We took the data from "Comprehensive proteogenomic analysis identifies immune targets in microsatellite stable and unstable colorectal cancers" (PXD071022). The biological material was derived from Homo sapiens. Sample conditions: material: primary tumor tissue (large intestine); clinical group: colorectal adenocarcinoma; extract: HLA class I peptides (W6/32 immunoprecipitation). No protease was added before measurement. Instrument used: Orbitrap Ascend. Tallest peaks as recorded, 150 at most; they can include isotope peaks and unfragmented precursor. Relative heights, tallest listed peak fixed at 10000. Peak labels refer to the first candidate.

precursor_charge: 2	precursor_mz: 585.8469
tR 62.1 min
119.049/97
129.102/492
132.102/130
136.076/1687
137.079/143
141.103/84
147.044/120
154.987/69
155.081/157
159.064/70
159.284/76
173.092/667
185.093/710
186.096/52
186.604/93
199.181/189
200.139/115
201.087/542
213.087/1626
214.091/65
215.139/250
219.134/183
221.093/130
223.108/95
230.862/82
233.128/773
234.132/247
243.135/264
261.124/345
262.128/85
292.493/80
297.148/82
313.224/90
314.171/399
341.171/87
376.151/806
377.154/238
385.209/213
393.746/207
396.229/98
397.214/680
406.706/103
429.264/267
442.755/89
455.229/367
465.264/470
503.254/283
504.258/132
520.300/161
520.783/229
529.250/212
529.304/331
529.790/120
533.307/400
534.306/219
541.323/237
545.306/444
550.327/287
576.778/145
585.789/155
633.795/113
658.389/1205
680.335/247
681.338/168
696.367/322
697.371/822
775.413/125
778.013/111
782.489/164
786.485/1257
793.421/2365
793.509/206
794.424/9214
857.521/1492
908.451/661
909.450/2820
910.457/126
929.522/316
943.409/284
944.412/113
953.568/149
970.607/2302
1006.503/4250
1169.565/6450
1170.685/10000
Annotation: 132.102: y1 +L, 545.306: y4 +RQE, 658.389: y5 +L, 786.485: y6 +K, 393.746: y6++, 857.521: y7 +A, 429.264: y7++, 970.607: y8 +L, 550.327: y9++ +E, 201.087: b2 +AE, 314.171: b3 +L, 385.209: b4 +A, 782.489: b7 +KLR, 520.300: b9++ +QE, 243.135: y2-H2O, 541.323: y9-H2O++, 173.092: a2, 1170.685: prec
Possible sequences:
* AELAKLRQEL, probability 99%
Formula: C51H91N15O16
Error: +2.1 ppm
Bonds covered: 8 of 9
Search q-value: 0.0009
Protein match: Ribosome-binding protein 1 (RRBP1, Q9P2E9)
Residues: 822-831
Probable co-eluting peptide: YPDPYSRASL, 2+, precursor 584.79. Ions: 219.134: y2, 261.124: b2, 376.151: b3, 533.307: y5, 696.367: y6, 793.421: y7, 908.451: y8